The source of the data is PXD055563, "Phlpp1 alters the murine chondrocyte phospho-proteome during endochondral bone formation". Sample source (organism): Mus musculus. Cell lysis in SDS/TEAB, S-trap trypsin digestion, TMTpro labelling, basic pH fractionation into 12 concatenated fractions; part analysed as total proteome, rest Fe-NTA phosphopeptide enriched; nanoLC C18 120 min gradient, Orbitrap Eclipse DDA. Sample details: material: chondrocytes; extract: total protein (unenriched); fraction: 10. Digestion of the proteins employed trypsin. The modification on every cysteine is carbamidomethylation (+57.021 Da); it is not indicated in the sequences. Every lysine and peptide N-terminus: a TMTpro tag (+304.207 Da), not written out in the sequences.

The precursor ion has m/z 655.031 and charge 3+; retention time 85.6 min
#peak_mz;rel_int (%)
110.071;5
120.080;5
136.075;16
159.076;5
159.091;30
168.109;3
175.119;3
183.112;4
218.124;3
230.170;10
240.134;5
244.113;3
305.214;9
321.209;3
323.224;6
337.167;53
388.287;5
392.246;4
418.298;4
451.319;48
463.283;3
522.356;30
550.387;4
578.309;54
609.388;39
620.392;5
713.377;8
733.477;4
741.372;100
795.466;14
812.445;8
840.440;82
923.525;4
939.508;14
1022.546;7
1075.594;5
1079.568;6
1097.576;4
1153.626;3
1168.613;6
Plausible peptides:
#1 SADYVVTGAWSAK [99%]
PTMs: only the fixed ones; Chemical formula: C77[13C]14H141N17[15N]4O26; Theoretical neutral mass: 1962.0708 Da; Bond coverage: 12 of 12; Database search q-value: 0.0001; Protein: Phosphoserine aminotransferase (Psat1, Q99K85); Neutral mass: 1962.071 Da; Order taken from the database: none
Peak assignments: 136.075 immonium Y, 159.076 internal TG, 159.091 immonium W, 305.214 cleaved tag, 392.246 b1, 451.319 y1, 463.283 b2, 522.356 y2, 578.309 b3, 609.388 y3, 713.377 a4, 741.372 b4, 795.466 y4, 812.445 a5, 840.440 b5, 923.525 y6, 939.508 b6, 1022.546 b7-H2O, 1079.568 b8-H2O, 1097.576 b8, 1168.613 b9